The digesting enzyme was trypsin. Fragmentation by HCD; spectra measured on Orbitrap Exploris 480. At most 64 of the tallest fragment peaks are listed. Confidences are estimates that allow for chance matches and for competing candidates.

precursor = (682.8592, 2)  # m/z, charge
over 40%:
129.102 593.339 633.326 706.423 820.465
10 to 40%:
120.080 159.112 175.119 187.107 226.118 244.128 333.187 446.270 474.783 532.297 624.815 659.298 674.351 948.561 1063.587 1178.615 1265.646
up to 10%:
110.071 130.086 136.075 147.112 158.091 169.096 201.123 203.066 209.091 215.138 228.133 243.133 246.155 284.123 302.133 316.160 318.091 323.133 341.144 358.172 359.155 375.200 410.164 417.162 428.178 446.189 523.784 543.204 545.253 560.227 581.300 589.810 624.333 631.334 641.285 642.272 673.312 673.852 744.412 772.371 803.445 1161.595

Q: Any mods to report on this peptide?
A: No modification to report.

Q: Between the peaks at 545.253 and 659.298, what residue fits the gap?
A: The interval measures 114.045 and matches asparagine (N), residue mass 114.043.

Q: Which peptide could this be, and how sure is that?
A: VSDDKNIFLSAR - 99%

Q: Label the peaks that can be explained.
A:
y1 175.119
y2 246.155
y3 333.187
y4 446.270
y5 593.339
y6 706.423
y7 820.465
y8 948.561
y8++ 474.783
y9 1063.587
y9++ 532.297
y10 1178.615
y10++ 589.810
y11 1265.646
y11++ 633.326
b2 187.107
b3 302.133
b4 417.162
b5 545.253
b6 659.298
y1-NH3 158.091
y3-NH3 316.160
y7-NH3 803.445
y9-NH3++ 523.784
y10-NH3 1161.595
y10-NH3++ 581.300
y11-NH3++ 624.815
b2-H2O 169.096
b3-H2O 284.123
b6-H2O 641.285
b6-NH3 642.272
a2 159.112
prec-H2O++ 673.852
prec-NH3++ 674.351
internal LS 201.123
internal SD 203.066
internal NI 228.133
internal DK 244.128
internal SDD 318.091
internal DKN 358.172
internal DDK 359.155
internal NIF 375.200
internal SDDK 446.189
imm. F 120.080

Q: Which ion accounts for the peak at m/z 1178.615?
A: m/z: 1178.615 | Ion: y10 | Description: the last 10 residues (DDKNIFLSAR), charge 1+

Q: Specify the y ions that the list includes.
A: y1, y2, y3, y4, y5, y6, y7, y8, y9, y10 and y11.

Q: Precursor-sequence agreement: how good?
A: Compared with the calculated m/z (682.8621), the error amounts to -4.2 ppm.

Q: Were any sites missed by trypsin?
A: It contains 1, located after K5.